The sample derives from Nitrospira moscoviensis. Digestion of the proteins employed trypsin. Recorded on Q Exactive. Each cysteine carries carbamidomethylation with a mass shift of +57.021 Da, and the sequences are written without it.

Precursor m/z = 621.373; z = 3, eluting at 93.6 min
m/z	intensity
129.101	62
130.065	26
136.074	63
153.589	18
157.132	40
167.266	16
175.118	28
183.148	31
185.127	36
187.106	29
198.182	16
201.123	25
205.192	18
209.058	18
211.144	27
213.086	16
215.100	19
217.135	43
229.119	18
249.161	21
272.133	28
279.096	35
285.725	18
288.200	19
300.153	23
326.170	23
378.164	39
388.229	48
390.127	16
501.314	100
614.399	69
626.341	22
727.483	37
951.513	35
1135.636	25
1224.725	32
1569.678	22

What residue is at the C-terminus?
Arginine, symbol R.

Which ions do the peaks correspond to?
157.132 is a2, 175.118 is y1, 183.148 is internal PL-CO, 185.127 is b2, 201.123 is internal DL-CO, 211.144 is internal PL, 213.086 is internal DP, 229.119 is internal DL, 272.133 is y2-NH3, 300.153 is b3, 326.170 is internal DPL, 388.229 is y3, 501.314 is y4, 614.399 is y5, 727.483 is y6, 951.513 is b9, 1135.636 is b11, 1224.725 is y11

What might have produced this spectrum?
#1 LADPLKPTDLALLLVNR 0.99

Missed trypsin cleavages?
None were missed.